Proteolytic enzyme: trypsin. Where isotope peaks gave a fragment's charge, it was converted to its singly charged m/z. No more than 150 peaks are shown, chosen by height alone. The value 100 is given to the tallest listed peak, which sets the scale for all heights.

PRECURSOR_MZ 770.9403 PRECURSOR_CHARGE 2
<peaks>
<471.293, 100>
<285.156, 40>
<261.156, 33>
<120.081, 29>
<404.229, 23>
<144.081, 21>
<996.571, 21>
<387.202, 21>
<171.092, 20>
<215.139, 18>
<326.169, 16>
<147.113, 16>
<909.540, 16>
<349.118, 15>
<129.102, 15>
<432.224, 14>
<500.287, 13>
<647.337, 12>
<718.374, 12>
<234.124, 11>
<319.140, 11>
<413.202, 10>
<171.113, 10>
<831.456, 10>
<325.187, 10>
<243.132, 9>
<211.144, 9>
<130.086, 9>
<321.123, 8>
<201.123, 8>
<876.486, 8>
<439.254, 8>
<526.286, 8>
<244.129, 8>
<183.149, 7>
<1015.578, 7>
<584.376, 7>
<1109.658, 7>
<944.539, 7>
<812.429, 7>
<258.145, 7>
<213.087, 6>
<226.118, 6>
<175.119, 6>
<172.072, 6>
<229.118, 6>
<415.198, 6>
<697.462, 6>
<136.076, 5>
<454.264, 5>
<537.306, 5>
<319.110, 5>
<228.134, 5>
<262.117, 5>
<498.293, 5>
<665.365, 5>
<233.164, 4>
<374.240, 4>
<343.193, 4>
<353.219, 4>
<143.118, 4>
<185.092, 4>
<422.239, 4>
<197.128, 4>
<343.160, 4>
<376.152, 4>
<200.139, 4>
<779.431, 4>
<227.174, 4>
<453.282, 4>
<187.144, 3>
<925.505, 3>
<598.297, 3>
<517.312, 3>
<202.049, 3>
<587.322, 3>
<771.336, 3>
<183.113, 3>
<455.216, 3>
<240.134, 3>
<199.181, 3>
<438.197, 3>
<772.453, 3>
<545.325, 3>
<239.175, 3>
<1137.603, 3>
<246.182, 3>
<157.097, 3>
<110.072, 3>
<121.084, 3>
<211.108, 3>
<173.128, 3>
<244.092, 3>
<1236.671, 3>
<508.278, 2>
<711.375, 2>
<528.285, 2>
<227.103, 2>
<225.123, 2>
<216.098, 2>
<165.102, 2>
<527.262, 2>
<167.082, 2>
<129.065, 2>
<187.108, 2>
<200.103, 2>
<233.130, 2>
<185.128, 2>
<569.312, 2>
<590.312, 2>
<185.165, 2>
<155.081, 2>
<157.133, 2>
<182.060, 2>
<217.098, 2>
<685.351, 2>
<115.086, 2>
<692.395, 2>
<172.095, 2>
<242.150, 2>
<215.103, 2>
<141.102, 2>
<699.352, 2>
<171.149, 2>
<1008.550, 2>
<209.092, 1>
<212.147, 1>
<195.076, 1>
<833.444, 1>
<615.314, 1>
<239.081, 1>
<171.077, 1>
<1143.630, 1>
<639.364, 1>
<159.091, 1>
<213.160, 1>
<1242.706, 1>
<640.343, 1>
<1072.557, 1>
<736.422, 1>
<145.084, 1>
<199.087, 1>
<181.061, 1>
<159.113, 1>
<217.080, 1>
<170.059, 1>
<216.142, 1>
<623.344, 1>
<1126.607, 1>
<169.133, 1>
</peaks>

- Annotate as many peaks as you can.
  120.081 is F immonium, 121.084 is F immonium iso1, 129.102 is y1-H2O, 130.086 is y1-NH3, 143.118 is a2, 147.113 is y1, 171.113 is b2, 244.129 is y2-NH3, 261.156 is y2, 285.156 is b3, 319.140 is GNF internal, 325.187 is PIN internal, 326.169 is PDL internal, 374.240 is y3, 404.229 is a4, 413.202 is ISPD internal, 415.198 is b4-NH3, 432.224 is b4, 439.254 is PDLL internal, 453.282 is y4-H2O, 454.264 is y4-NH3, 471.293 is y4, 528.285 is b5-NH3, 584.376 is y5, 615.314 is b6-NH3, 697.462 is y6, 909.540 is y8, 996.571 is y9, 1109.658 is y10

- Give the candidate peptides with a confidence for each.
  LGNFISPDLLPINK
Estimated confidence: very strong, 99%

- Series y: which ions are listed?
  y1, y2, y3, y4, y5, y6, y8, y9 and y10.

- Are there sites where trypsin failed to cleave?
  The peptide contains none.

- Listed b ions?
  b2, b3 and b4.